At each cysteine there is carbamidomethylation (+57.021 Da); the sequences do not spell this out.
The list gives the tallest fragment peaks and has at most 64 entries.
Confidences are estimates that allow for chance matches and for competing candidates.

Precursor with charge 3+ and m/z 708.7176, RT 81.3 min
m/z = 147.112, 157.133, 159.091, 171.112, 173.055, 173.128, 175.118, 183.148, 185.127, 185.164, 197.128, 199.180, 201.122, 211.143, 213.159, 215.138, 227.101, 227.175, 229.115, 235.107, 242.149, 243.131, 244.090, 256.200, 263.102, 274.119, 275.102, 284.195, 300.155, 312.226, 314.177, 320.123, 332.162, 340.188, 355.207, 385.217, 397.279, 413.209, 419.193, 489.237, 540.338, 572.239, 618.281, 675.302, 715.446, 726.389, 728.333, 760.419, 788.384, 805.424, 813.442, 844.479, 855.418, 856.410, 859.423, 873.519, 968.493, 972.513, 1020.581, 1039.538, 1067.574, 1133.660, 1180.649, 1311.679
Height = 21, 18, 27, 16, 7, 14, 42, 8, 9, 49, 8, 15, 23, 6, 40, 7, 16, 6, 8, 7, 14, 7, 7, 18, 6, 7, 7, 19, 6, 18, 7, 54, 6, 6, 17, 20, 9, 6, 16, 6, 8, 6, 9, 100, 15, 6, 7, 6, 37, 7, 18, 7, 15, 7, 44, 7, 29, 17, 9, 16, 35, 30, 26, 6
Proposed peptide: IVVLDICPELLAIGEENAR
Assignment confidence: 0.99
Precursor mass error: +0.6 ppm | Matched intensity: 57% | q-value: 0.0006 | From protein: Uncharacterized protein (PTTT1_LOCUS3118, A0A8J9TDB0) | Location: 618-636 | Species: Phaeodactylum tricornutum | Measured neutral mass: 2123.131 Da | Stretches of unproven order: I1-V2, L4-D5, I6-C7, P8-E9, E16-A18
Peak labels:
m/z 675.302: y6
m/z 185.164: a2
m/z 859.423: y8
m/z 175.118: y1
m/z 213.159: b2
m/z 788.384: y7
m/z 1067.574: y10-H2O
m/z 201.122: internal LD-CO
m/z 312.226: b3
m/z 813.442: b7
m/z 157.133: internal LA-CO
m/z 972.513: y9
m/z 227.101: internal PE
m/z 171.112: internal IG
m/z 1039.538: b9
m/z 199.180: internal LL-CO
m/z 242.149: internal AIG
m/z 185.127: internal LA
m/z 618.281: y5
m/z 229.115: internal LD
m/z 540.338: b5
m/z 215.138: internal EL-CO
m/z 244.090: internal EN
m/z 274.119: internal IC
m/z 243.131: internal EL
m/z 227.175: internal LL
m/z 300.155: internal IGE
m/z 1311.679: y12
m/z 489.237: y4

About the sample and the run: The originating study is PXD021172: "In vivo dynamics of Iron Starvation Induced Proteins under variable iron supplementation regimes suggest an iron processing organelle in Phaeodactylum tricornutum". The specimen is from Phaeodactylum tricornutum. Recorded for this sample: material: cells. The sample was digested using trypsin. Instrument: Q Exactive Plus.